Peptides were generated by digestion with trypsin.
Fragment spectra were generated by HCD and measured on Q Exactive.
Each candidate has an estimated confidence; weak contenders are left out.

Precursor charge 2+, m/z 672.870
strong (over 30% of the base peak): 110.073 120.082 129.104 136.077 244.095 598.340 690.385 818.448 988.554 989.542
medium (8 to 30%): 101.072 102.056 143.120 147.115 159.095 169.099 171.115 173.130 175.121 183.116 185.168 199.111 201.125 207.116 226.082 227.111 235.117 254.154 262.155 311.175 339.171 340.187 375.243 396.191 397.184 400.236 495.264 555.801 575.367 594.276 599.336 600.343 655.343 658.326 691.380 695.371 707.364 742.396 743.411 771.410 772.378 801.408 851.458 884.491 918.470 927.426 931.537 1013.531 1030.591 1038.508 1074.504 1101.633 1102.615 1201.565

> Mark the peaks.
988.554 -> y9, 244.095 -> b2, 818.448 -> y7, 690.385 -> y6, 575.367 -> y5, 226.082 -> b2-H2O, 396.191 -> b4-H2O, 175.121 -> y1, 931.537 -> y8, 102.056 -> a1, 1101.633 -> y10, 262.155 -> y2, 801.408 -> y7-NH3, 599.336 -> y11-H2O++, 339.171 -> b3-H2O, 101.072 -> imm(Q), 397.184 -> b4-NH3, 655.343 -> b6, 375.243 -> y3

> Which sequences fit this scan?
ENIGLQDSLLSR, confident

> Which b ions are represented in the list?
b2 and b6.

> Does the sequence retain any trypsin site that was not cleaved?
No, none.

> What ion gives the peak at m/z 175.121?
The peak at m/z 175.121 is y1: the last residue (R), charge 1+.